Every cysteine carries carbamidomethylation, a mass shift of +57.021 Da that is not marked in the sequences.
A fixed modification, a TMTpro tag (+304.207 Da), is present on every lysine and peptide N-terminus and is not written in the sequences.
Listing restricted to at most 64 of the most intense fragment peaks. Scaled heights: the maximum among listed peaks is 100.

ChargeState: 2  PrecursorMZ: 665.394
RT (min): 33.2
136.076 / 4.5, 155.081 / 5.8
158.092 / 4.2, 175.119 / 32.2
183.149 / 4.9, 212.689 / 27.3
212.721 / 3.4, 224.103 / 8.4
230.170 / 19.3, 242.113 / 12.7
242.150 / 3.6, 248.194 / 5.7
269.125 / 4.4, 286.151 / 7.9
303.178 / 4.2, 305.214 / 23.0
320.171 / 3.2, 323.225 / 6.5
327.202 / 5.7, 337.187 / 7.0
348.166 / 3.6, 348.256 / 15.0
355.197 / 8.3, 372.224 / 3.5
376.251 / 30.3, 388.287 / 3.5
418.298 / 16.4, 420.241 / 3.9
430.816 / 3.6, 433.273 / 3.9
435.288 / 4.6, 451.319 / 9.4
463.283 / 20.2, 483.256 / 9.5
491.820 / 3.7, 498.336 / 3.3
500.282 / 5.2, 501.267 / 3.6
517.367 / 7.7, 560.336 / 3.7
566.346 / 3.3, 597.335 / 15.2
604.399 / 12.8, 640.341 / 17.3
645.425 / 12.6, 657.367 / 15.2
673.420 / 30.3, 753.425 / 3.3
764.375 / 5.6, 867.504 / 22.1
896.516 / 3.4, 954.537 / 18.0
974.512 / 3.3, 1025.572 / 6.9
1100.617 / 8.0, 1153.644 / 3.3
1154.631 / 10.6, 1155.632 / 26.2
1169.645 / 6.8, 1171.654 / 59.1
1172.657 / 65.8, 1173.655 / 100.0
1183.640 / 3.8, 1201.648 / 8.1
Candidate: ASPLPGSLQR
Confidence: near certain
Other possibilities: none found
Chemical formula: C52[13C]7H101N15[15N]2O17
Calculated monoisotopic mass: 1328.7737 Da
Bond coverage: 6 of 9
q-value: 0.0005
Precursor neutral mass: 1328.773 Da
Stretches of unproven order: P5-L8
Peak identities: [(175.119, "y1+"), (303.178, "y2+"), (657.367, "y6+"), (867.504, "y8+"), (954.537, "y9+"), (376.251, "b1+"), (463.283, "b2+"), (560.336, "b3+"), (673.420, "b4+"), (158.092, "y1-NH3+"), (286.151, "y2-NH3+"), (640.341, "y6-NH3+"), (753.425, "y7-NH3+"), (896.516, "b7-H2O+"), (348.256, "a1+"), (435.288, "a2+"), (645.425, "a4+"), (224.103, "internal PGS-H2O"), (242.113, "internal PGS"), (355.197, "internal LPGS"), (483.256, "internal PGSLQ"), (305.214, "intact tag")]

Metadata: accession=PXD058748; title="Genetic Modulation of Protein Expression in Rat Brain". The biological material was derived from Rattus norvegicus. The sample: material: whole brain. The protein sample was treated with trypsin for digestion. Acquisition details: instrument Orbitrap Fusion, fragmentation HCD.